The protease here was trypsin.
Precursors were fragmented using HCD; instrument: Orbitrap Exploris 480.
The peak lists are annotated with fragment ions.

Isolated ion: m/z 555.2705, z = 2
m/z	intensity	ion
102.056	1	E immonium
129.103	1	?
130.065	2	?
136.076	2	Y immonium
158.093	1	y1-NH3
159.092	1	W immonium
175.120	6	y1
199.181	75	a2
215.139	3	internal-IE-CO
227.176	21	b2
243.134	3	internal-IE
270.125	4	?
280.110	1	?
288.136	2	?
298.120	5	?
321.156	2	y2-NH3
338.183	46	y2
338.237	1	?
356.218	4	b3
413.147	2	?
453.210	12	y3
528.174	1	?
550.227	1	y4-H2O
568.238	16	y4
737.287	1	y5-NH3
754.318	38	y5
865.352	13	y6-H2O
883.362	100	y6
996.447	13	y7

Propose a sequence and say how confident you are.
#1 LIEWDDYR (99%)